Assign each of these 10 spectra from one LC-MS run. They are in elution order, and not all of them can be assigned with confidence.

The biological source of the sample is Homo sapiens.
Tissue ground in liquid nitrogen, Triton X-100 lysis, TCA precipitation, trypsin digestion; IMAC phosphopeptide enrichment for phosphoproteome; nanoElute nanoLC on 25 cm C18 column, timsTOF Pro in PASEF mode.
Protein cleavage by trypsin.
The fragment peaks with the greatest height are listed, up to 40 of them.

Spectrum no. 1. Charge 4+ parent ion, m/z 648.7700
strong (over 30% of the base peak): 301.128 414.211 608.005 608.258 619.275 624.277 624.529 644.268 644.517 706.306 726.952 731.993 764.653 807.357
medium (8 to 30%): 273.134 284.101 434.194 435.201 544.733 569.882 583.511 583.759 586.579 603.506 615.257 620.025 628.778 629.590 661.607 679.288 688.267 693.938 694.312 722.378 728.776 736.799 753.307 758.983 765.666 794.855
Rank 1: unknown
Neutral mass: 2591.051 Da

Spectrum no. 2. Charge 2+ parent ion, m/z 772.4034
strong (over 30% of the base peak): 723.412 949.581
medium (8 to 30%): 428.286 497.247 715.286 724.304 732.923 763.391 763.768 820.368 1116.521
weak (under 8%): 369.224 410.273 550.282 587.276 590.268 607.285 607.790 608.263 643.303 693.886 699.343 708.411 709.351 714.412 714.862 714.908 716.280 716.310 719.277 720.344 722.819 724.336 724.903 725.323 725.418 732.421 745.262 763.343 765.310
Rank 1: SRPSS[Phospho]PKPAQPALK (tentative) / SRPS[Phospho]SPKPAQPALK (doubtful)
Neutral mass: 1542.792 Da
Annotation, taking the likeliest candidate:
410.273,y4-H2O
428.286,y4
497.247,b5-H3PO4
550.282,y10-NH3++
607.285,b11++
607.790,b11++ isotope
699.343,b13++
723.412,parent-H3PO4++
763.391,parent-H2O++
820.368,b7
949.581,y9
1116.521,b10

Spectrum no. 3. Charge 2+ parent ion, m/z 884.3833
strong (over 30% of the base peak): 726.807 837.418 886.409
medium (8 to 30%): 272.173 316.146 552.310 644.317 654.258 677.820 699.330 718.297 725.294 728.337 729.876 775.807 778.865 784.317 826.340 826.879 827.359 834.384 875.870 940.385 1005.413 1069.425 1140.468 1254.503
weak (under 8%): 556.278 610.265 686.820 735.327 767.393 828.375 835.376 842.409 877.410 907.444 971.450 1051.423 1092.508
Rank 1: SLDPTNAENTASQS[Phospho]PR (fairly confident) / SLDPTNAENTAS[Phospho]QSPR (doubtful)
Error: +2.7 ppm
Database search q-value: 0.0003
From protein: Death domain-associated protein 6 (DAXX, Q9UER7)
Neutral mass: 1766.752 Da
Residues whose order the peaks leave open: S1-L2, P4-T5, S12-S14, P15-R16
Annotation, taking the likeliest candidate:
272.173,y2
316.146,b3
556.278,y5-H3PO4
654.258,y5
677.820,y13-H3PO4++
699.330,b7
718.297,y13-NH3++
725.294,y6
726.807,y13++
735.327,y14-H3PO4++
775.807,y14-NH3++
784.317,y14++
826.340,y7
828.375,b8
842.409,y8-H3PO4
875.870,parent-NH3++
940.385,y8
971.450,y9-H3PO4
1051.423,y9-H2O
1069.425,y9
1140.468,y10
1254.503,y11

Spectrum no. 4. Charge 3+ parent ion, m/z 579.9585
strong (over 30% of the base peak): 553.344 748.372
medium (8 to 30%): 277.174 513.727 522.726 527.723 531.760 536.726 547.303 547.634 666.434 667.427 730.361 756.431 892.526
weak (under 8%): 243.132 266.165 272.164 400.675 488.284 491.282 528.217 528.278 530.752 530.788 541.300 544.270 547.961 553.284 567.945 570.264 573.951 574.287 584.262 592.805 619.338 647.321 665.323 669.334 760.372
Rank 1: EELRHT[Phospho]PELPLAPR (fairly confident)
Error: -4.3 ppm
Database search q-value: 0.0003
From protein: Nuclear receptor corepressor 2 (NCOR2, Q9Y618)
Neutral mass: 1736.854 Da
Residues whose order the peaks leave open: E1-R4, H5-T6, P7-E8, P10-R14
Annotation:
243.132,int EL
277.174,y5++
488.284,y9-H3PO4++
527.723,b8-H2O++
528.217,b8-NH3++
528.278,b4
536.726,b8++
547.303,parent-H3PO4+++
547.634,parent-H3PO4+++ isotope
553.344,y5
573.951,parent-H2O+++
574.287,parent-NH3+++
584.262,b9-H2O++
592.805,b10-H3PO4++
647.321,b5-H2O
666.434,y6
748.372,b6-H3PO4
892.526,y8

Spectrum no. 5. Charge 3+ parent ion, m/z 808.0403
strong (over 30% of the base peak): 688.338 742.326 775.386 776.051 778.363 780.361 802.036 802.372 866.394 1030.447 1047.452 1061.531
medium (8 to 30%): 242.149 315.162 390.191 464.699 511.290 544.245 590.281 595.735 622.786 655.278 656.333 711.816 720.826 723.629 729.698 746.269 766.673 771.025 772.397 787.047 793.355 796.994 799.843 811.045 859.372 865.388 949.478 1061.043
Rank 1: HS[Phospho]PLSSGISTPVTNVSPM[Oxidation]HLQH (tentative) / HSPLS[Phospho]SGISTPVTNVSPM[Oxidation]HLQH (doubtful) / HSPLSS[Phospho]GISTPVTNVSPM[Oxidation]HLQH (doubtful)
Neutral mass: 2421.099 Da
Annotation, taking the likeliest candidate:
464.699,b9-H2O++
590.281,y10++
688.338,y12++
720.826,b14-H2O++
775.386,parent-H3PO4+++
778.363,y6
802.036,parent-H2O+++
802.372,parent-NH3+++
859.372,b8
865.388,y7
949.478,b10-H3PO4
1047.452,b10

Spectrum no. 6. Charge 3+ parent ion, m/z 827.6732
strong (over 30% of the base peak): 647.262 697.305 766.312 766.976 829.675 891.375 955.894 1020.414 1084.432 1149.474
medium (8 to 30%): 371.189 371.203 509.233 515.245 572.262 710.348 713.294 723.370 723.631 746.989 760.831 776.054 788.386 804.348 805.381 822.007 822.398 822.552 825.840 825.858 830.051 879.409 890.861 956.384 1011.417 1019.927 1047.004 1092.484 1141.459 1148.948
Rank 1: ALEEEEMEQVGQAEHLEEEHD (leaning)
Neutral mass: 2479.998 Da
Annotation:
509.233,int EHLE
572.262,b5
647.262,y11++
760.831,y13++
822.007,parent-NH3+++
890.861,y15++
1011.417,y17-NH3++
1019.927,y17++
1084.432,y18++
1148.948,y19++

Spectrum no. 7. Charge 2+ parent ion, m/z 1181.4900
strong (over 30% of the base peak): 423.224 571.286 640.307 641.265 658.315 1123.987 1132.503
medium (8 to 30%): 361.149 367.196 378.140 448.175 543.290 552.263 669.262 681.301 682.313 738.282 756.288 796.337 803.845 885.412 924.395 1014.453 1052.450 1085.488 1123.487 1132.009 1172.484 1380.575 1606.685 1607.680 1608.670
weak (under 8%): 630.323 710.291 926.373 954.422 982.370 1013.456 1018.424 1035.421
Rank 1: PLS[Phospho]SGFSPEEAQQQDEEFEK (leaning) / PLSS[Phospho]GFSPEEAQQQDEEFEK (doubtful)
From protein: 182 kDa tankyrase-1-binding protein (TNKS1BP1, Q9C0C2)
Neutral mass: 2360.965 Da
Annotation, taking the likeliest candidate:
367.196,b4-H3PO4
378.140,b3
423.224,y3
552.263,y4
571.286,b6-H3PO4
641.265,a6
658.315,b7-H3PO4
669.262,b6
681.301,y5
738.282,b7-H2O
756.288,b7
796.337,y6
803.845,y13++
924.395,y7
1013.456,b10-H3PO4
1035.421,y8-NH3
1052.450,y8
1132.503,parent-H3PO4++
1172.484,parent-H2O++
1380.575,y11
1606.685,y13
1607.680,y13 isotope

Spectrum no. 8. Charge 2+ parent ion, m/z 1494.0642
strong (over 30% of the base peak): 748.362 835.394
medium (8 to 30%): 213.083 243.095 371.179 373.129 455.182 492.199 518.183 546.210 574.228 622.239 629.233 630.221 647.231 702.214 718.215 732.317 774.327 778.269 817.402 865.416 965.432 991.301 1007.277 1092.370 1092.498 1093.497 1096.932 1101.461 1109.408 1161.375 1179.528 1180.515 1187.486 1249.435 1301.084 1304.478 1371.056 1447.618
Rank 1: EEIC[Carbamidomethyl]DMDSSEAMS[Phospho]LESQESPNENFK isolated at M+1 (leaning) / EEIC[Carbamidomethyl]DMDS[Phospho]SEAMSLESQESPNENFK isolated at M+1 (doubtful) / EEIC[Carbamidomethyl]DMDSS[Phospho]EAMSLESQESPNENFK isolated at M+1 (doubtful)
From protein: Telomere-associated protein RIF1 (RIF1, Q5UIP0)
Neutral mass: 2986.114 Da (M+1 peak)
Annotation, taking the likeliest candidate:
647.231,b5
748.362,y6
778.269,b6
835.394,y7
1092.498,y9
1093.497,y9 isotope
1179.528,y10
1249.435,b11-H2O

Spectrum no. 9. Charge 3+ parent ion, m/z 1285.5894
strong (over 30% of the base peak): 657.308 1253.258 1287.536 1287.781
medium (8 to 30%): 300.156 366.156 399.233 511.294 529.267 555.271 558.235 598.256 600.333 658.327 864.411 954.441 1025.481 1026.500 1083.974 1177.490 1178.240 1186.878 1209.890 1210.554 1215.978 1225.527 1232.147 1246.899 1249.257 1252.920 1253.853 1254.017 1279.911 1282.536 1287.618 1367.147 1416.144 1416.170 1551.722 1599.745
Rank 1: VEAVEEPEAAPILGPGEPGPQAPSRT[Phospho]PS[Phospho]PRS[Phospho]PAPAR (tentative) / VEAVEEPEAAPILGPGEPGPQAPS[Phospho]RTPS[Phospho]PRS[Phospho]PAPAR (doubtful) / VEAVEEPEAAPILGPGEPGPQAPS[Phospho]RT[Phospho]PSPRS[Phospho]PAPAR (doubtful)
Neutral mass: 3853.746 Da
Annotation, taking the likeliest candidate:
300.156,b3
511.294,y5
598.256,y10++
657.308,b6
954.441,b9
1025.481,b10
1083.974,y19++
1177.490,y10-H2O
1225.527,y22++
1252.920,parent-H3PO4+++
1253.258,parent-H3PO4+++ isotope
1254.017,y23++
1279.911,parent-NH3+++
1599.745,y30++

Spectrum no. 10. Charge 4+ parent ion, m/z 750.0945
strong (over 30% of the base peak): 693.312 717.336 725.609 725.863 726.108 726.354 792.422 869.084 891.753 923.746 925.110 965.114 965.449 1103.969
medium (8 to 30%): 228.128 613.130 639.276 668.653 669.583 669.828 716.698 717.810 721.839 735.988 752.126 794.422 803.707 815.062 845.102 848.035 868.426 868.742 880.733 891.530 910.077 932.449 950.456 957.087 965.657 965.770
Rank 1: unknown
Neutral mass: 2996.349 Da